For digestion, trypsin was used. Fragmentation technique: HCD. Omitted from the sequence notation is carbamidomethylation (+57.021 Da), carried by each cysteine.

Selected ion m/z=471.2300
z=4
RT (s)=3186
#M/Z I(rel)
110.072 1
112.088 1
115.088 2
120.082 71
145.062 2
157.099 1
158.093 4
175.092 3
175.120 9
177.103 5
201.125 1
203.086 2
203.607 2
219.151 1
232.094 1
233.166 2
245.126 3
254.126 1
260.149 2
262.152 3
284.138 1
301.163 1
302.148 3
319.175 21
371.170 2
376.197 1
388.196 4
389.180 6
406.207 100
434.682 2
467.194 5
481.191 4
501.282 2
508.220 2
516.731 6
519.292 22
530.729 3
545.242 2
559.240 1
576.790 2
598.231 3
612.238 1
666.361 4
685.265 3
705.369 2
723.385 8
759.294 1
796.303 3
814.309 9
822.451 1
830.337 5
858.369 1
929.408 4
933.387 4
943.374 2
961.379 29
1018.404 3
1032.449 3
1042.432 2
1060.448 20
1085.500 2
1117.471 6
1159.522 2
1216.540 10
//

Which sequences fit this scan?
MAEEHSEFVVGFISGSR, 99%

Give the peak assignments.
- H immonium, 110.072
- R-NH3 immonium, 112.088
- F immonium, 120.082
- int(SG), 145.062
- int(VG), 157.099
- y1-NH3, 158.093
- a2, 175.092
- y1, 175.120
- int(IS), 201.125
- b2, 203.086
- y4^2, 203.607
- int(SGS), 232.094
- y2-NH3, 245.126
- y5^2, 260.149
- y2, 262.152
- y3-H2O, 301.163
- y3-NH3, 302.148
- y3, 319.175
- y4-H2O, 388.196
- y4-NH3, 389.180
- y4, 406.207
- int(AEEH), 467.194
- b8^2, 481.191
- y5-H2O, 501.282
- y5, 519.292
- b9^2, 530.729
- b5, 598.231
- y6, 666.361
- b6, 685.265
- y7-H2O, 705.369
- y7, 723.385
- b7-H2O, 796.303
- b7, 814.309
- y8, 822.451
- a8, 933.387
- b8-H2O, 943.374
- b8, 961.379
- a9, 1032.449
- b9-H2O, 1042.432
- b9, 1060.448
- b10, 1159.522
- b11, 1216.540

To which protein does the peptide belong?
Uridine 5'-monophosphate synthase (UMPS, P11172), residues 389 to 405.

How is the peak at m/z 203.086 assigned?
m/z 203.086, ion b2, the first 2 residues (MA), charge 1+.